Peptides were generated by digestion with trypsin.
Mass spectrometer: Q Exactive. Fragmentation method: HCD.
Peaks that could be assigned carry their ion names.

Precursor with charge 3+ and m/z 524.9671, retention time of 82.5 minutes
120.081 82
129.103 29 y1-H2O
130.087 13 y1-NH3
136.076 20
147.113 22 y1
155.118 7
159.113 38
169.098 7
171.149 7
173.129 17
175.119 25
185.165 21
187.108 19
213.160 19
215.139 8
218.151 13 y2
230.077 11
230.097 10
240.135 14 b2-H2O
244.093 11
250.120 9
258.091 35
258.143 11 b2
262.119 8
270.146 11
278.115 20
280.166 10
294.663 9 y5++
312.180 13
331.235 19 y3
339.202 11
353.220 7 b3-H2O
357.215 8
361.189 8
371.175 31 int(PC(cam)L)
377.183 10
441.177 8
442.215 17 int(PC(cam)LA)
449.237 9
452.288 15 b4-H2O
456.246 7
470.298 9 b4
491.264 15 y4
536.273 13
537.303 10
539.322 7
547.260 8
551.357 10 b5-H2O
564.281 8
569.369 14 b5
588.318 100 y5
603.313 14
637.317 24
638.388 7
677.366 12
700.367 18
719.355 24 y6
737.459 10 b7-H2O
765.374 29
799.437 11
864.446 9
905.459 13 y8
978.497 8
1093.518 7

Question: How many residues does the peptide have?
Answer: Residues: 14.

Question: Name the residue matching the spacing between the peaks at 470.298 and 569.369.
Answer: The residue mass of valine (V) is 99.068, which matches the gap of 99.071.

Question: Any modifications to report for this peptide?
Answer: Yes, this peptide carries carbamidomethylation on C11.

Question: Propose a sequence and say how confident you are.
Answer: EKLVVVSVMPC(cam)LAK (confidence 99%)
Probably co-isolated: VLENFISSLDNVQTSHHR [z=4] - y1 175.119, b2 213.160, y2 312.180, y3 449.237, b4 456.246, y4 536.273, b5 603.313, y5 637.317, y6 765.374, y7 864.446, y9 1093.518